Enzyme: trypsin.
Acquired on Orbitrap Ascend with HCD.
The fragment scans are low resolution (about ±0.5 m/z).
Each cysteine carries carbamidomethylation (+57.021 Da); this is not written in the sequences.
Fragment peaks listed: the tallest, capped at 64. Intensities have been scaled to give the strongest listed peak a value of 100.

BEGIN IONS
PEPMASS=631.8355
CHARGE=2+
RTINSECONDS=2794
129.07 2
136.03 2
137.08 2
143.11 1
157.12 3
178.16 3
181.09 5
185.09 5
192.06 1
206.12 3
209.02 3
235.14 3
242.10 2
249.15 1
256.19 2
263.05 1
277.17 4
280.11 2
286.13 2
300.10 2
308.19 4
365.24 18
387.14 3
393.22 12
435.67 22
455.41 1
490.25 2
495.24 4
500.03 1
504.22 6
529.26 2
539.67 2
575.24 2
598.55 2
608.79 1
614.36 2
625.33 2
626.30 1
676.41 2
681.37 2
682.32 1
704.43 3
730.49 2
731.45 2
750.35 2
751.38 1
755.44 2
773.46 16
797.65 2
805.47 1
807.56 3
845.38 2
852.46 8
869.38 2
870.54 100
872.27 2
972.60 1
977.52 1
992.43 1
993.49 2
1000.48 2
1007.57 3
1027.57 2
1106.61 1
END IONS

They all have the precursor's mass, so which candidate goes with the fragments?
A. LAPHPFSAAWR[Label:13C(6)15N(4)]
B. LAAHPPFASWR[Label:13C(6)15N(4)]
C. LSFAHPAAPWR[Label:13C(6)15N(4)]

The answer is LAAHPPFASWR[Label:13C(6)15N(4)], option B. Count the b and y ions that match: 4 for A, 15 for B and 3 for C.

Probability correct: 99%
Fragment matches:
m/z 870.54: y7
m/z 435.67: y7^2
m/z 365.24: a4
m/z 773.46: y6
m/z 393.22: b4
m/z 852.46: y7-H2O
m/z 504.22: y8^2
m/z 387.14: y6^2
m/z 1007.57: y8
m/z 157.12: a2
m/z 676.41: y5